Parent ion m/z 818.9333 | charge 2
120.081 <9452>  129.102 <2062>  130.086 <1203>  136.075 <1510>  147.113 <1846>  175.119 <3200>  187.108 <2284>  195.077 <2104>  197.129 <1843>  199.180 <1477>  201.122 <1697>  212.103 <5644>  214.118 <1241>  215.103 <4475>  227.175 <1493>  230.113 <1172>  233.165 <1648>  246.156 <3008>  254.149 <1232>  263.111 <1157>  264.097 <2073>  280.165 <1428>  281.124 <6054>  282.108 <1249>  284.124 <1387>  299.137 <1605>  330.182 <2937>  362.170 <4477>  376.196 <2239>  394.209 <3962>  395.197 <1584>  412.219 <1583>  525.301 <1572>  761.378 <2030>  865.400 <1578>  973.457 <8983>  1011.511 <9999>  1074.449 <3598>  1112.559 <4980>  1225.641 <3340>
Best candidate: NPSLLTPEVH[Oxidation]ASLDK
ID confidence: 20%
Alternative assignments: NPSLLTP[Oxidation]EVHASLDK [15%]
Neutral mass: 1635.852 Da
Assignments (best match):
120.081 <9452>(?)  129.102 <2062>(y1-H2O)  130.086 <1203>(y1-NH3)  136.075 <1510>(?)  147.113 <1846>(y1)  175.119 <3200>(?)  187.108 <2284>(?)  195.077 <2104>(b2-NH3)  197.129 <1843>(?)  199.180 <1477>(internal LL-CO)  201.122 <1697>(internal SL)  212.103 <5644>(b2)  214.118 <1241>(?)  215.103 <4475>(?)  227.175 <1493>(internal LL)  230.113 <1172>(?)  233.165 <1648>(?)  246.156 <3008>(?)  254.149 <1232>(?)  263.111 <1157>(?)  264.097 <2073>(?)  280.165 <1428>(?)  281.124 <6054>(b3-H2O)  282.108 <1249>(b3-NH3)  284.124 <1387>(?)  299.137 <1605>(b3)  330.182 <2937>(?)  362.170 <4477>(?)  376.196 <2239>(?)  394.209 <3962>(b4-H2O)  395.197 <1584>(b4-NH3)  412.219 <1583>(b4)  525.301 <1572>(b5)  761.378 <2030>(?)  865.400 <1578>(?)  973.457 <8983>(?)  1011.511 <9999>(y9)  1074.449 <3598>(?)  1112.559 <4980>(y10)  1225.641 <3340>(y11)

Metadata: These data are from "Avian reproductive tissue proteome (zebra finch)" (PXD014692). The sample derives from Taeniopygia guttata. Sample conditions: run type: fraction series; extract: RIPA buffer protein extract, SDS-PAGE in-gel tryptic digest. Protein cleavage by trypsin. MS instrument: Q Exactive | fragmentation: HCD.